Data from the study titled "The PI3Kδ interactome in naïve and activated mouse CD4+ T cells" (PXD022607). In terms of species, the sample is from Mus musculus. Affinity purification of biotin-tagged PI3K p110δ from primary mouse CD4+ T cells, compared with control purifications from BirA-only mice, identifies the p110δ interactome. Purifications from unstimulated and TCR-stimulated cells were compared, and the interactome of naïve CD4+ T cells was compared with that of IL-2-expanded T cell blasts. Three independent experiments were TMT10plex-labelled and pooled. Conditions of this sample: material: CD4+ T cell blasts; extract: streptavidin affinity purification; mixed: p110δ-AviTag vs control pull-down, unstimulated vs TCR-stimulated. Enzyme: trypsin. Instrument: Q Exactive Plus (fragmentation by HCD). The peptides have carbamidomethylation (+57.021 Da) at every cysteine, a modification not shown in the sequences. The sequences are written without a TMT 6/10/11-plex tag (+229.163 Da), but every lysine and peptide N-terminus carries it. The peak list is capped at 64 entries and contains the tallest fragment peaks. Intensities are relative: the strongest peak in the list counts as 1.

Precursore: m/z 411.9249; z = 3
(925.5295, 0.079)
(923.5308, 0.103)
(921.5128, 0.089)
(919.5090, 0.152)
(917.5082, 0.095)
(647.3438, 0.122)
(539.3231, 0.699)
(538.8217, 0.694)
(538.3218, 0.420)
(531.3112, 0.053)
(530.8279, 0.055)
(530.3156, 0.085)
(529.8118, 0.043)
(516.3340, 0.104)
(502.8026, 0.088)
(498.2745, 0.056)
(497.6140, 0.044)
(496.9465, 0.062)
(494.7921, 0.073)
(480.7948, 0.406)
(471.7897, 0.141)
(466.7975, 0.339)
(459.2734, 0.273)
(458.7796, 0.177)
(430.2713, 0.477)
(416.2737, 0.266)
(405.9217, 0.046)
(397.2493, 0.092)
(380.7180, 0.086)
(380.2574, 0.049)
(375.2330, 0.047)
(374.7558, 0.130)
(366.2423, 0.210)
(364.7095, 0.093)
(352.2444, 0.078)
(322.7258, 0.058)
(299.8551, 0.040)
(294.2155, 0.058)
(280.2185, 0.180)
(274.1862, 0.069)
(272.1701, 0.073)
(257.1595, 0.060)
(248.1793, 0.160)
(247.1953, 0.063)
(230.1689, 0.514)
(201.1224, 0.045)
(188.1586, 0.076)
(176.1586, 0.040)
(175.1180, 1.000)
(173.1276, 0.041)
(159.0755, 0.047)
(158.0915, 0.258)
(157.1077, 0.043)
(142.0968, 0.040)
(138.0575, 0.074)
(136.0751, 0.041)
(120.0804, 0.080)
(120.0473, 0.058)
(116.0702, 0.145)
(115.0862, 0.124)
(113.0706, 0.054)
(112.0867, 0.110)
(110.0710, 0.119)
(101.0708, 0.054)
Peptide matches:
- KGSQTVR - 90%
Error: -6.3 ppm
Backbone bonds with an ion: 6 of 6
Annotated peaks: 101.0708 imm(Q) | 112.0867 imm(R-NH3) | 157.1077 y1-H2O | 158.0915 y1-NH3 | 175.1180 y1 | 230.1689 whole tag | 257.1595 y2-NH3 | 274.1862 y2 | 294.2155 b1++ | 322.7258 b2++ | 366.2423 b3++ | 375.2330 y3 | 405.9217 precursor-H2O+++ | 430.2713 b4++ | 471.7897 b5-H2O++ | 480.7948 b5++ | 647.3438 y6